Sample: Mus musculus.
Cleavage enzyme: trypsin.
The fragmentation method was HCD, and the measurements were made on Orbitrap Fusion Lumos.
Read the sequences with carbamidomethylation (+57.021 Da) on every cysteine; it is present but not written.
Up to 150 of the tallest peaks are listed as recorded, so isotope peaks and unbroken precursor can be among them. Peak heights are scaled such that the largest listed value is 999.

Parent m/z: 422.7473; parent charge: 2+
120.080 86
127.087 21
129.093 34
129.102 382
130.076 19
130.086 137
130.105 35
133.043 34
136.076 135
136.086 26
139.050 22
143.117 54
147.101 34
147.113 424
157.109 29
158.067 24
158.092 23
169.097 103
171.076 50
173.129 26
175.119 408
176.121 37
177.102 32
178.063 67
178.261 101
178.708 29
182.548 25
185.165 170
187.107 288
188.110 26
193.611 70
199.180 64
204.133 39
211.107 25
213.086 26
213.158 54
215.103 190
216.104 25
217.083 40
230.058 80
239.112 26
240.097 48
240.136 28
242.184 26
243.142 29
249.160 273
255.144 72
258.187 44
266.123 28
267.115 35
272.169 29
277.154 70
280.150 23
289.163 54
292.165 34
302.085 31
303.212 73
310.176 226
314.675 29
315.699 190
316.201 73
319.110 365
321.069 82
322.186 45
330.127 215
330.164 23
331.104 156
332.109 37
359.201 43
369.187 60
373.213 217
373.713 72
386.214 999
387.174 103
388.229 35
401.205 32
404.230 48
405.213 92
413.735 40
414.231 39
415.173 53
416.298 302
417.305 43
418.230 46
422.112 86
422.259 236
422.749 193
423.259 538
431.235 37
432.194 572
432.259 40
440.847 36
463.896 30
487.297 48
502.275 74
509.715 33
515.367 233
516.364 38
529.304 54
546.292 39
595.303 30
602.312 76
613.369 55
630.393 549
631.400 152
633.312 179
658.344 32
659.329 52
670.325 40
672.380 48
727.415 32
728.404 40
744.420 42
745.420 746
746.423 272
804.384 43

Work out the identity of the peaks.
175.119 = y1 +R | 303.212 = y2 +K | 416.298 = y3 +I | 515.367 = y4 +V | 258.187 = y4^2 | 630.393 = y5 +D | 315.699 = y5^2 | 745.420 = y6 +D | 373.213 = y6^2 | 215.103 = b2 +VD | 330.127 = b3 +D | 157.109 = y1-18 | 158.092 = y1-17 | 613.369 = y5-17 | 727.415 = y6-18 | 187.107 = a2 | 414.231 = parent-17^2 | 422.749 = parent^2 | 176.121 = y1+i | 188.110 = a2+i | 216.104 = b2+i | 316.201 = y5^2+i | 373.713 = y6^2+i | 631.400 = y5+i | 746.423 = y6+i

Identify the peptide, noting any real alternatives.
VDDVIKR
ID confidence: secure, 99%

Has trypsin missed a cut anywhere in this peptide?
1, C-terminal to K6.